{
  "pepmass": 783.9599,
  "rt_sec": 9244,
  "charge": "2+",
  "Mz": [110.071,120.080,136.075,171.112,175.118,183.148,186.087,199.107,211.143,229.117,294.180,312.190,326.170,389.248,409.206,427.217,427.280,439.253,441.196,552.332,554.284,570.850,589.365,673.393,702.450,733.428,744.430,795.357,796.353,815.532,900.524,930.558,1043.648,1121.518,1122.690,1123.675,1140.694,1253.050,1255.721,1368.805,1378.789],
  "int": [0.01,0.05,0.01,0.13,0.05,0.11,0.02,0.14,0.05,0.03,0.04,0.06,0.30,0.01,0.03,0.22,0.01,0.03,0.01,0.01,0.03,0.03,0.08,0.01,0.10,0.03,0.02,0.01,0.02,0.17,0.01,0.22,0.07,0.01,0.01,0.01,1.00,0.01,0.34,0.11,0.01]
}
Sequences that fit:
1. TPIDPIDLLSLLTR 99%
Calculated monoisotopic mass: 1565.9029 Da
Precursor error: +1.5 ppm
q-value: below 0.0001
Species: Mytilus edulis
Annotated peaks: 175.118 (y1), 389.248 (y3), 589.365 (y5), 702.450 (y6), 815.532 (y7), 930.558 (y8), 1043.648 (y9), 1140.694 (y10), 570.850 (y10^2), 1255.721 (y11), 1368.805 (y12), 733.428 (y13^2), 199.107 (b2), 312.190 (b3), 427.217 (b4), 1122.690 (y10-H2O), 1123.675 (y10-NH3), 294.180 (b3-H2O), 409.206 (b4-H2O), 171.112 (a2), 183.148 (internal PI-CO), 211.143 (internal PI), 229.117 (internal ID), 326.170 (internal PID), 439.253 (internal IDPI), 441.196 (internal DPID)

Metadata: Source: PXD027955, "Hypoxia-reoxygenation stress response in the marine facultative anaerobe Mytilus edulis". The material is from Mytilus edulis. Sample details: material: digestive gland mitochondria; extract: phosphoprotein enrichment; treatment: normoxic control. Proteolysis: trypsin. Source instrument: Q Exactive.